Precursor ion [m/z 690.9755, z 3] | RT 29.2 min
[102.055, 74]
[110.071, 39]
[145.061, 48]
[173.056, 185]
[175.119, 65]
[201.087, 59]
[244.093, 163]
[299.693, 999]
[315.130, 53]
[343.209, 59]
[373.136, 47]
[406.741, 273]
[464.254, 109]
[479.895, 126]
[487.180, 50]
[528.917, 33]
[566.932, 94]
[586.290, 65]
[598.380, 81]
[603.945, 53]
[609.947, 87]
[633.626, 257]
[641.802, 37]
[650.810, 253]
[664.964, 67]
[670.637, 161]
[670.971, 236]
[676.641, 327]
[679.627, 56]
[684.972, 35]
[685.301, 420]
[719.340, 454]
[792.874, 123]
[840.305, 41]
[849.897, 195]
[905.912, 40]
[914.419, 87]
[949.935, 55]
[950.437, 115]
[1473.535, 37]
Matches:
* [+43.0058]-EAENFHEEDDVDVRPAR | confident, 99%
Modifications: carbamylation on the N-terminus
Elemental formula: C85H127N27O34
Matched intensity: 81%
Precursor neutral mass: 2069.905 Da
Annotation:
  102.055 imm E
  110.071 imm H
  145.061 a1
  173.056 b1
  175.119 y1
  201.087 int(AE)
  244.093 b2
  299.693 y5++
  315.130 int(AEN)
  343.209 y3
  373.136 b3
  406.741 y7++
  464.254 y8++
  487.180 b4
  566.932 y14+++
  586.290 y10++
  598.380 y5
  609.947 y15+++
  633.626 y16+++
  641.802 y11-H2O++
  650.810 y11++
  684.972 precursor-H2O+++
  685.301 precursor-NH3+++
  719.340 y12++
  792.874 y13++
  849.897 y14++
  905.912 y15-NH3++
  914.419 y15++
  949.935 y16++
  950.437 y16++ isotope
  1473.535 b12

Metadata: Sample organism: Homo sapiens. Sample conditions: clinical group: histologically normal; time: adult; material: adrenal gland; extract: basic reversed-phase peptide fractionation; method: basic reversed-phase fractionation, LTQ Orbitrap Velos; fraction: 33. The protease used was trypsin. The fragmentation method was HCD.